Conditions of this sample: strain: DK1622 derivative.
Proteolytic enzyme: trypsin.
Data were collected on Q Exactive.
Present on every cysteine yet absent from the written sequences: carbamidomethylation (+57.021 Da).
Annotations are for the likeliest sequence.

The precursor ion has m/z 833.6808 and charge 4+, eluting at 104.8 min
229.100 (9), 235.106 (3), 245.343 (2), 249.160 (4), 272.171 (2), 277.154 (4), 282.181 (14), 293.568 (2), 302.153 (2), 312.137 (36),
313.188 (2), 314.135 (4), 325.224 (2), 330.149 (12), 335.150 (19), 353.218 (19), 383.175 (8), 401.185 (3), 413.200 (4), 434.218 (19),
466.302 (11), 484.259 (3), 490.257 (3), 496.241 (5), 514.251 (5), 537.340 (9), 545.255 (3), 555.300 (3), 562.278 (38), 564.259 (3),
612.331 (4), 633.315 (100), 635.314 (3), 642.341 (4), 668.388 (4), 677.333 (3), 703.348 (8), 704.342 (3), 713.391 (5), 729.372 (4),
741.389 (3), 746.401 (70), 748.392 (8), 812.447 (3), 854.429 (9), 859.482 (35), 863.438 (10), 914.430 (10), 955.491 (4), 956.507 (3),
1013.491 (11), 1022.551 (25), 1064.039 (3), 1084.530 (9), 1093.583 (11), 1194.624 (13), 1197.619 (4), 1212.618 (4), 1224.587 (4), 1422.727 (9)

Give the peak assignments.
y2 335.150; y3 434.218; y4 562.278; y5 633.315; y6 746.401; y7 859.482; y8 1022.551; y9 1093.583; y10 1194.624; y12 1422.727; b3 282.181; b4 353.218; b5 466.302; b6 537.340; b7 668.388; b12 1197.619; b19++ 955.491; y4-NH3 545.255; y6-NH3 729.372; y12-NH3++ 703.348; a4 325.224; PM internal 229.100; AY internal 235.106; YL-CO internal 249.160; YL internal 277.154; TPM-H2O internal 312.137; KPS internal 313.188; PSE internal 314.135; TPM internal 330.149; PMTA internal 401.185; PSEV internal 413.200; PALAM internal 484.259; PSEVT internal 514.251; PMTAYL internal 677.333

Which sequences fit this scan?
IAPALAMGNCVVAKPSEVTPMTAYLLAQVCR (near certain)

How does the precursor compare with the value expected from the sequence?
Calculation gives m/z 833.6813, hence an error of -0.6 ppm.

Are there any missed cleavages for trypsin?
None.